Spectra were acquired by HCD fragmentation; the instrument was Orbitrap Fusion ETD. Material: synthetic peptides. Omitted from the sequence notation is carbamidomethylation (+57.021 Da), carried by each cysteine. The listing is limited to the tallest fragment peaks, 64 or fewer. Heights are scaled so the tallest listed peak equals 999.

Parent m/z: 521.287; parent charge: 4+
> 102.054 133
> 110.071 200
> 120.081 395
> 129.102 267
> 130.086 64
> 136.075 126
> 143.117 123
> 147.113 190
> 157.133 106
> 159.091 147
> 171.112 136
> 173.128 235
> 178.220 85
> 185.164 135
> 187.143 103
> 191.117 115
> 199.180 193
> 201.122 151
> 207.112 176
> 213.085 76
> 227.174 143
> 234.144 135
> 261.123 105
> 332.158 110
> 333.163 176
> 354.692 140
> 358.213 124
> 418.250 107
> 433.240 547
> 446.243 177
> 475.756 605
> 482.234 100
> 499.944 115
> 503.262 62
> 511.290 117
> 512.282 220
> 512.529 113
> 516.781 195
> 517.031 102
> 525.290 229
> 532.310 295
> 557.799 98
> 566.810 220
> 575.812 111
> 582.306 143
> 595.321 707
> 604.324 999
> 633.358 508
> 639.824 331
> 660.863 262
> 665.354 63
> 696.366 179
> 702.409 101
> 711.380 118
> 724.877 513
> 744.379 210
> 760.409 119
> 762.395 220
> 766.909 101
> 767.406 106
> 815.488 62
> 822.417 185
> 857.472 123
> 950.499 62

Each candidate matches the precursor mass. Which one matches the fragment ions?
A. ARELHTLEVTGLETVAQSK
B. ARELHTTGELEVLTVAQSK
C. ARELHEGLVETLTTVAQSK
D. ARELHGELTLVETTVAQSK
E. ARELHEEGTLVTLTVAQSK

Final answer: A, ARELHTLEVTGLETVAQSK.

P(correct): 99%
Annotated peaks: 604.324 b_11^2+; 595.321 b_11-H2O^2+; 475.756 b_8^2+; 433.240 y_4; 633.358 y_6; 532.310 y_5; 129.102 y_1-H2O; 660.863 b_12^2+; 173.128 int. VT-CO; 525.290 b_9^2+; 762.395 y_7; 566.810 y_11^2+; 744.379 y_7-H2O; 110.071 imm. H; 516.781 precursor-H2O^4+; 147.113 y_1; 201.122 int. VT; 354.692 b_6^2+; 171.112 int. GL; 234.144 y_2; 102.054 imm. E; 143.117 int. GL-CO; 857.472 y_8-H2O; 575.812 b_10^2+; 767.406 b_14-NH3^2+; 517.031 precursor-NH3^4+; 766.909 b_14-H2O^2+; 557.799 y_11-H2O^2+; 130.086 y_1-NH3; 950.499 b_8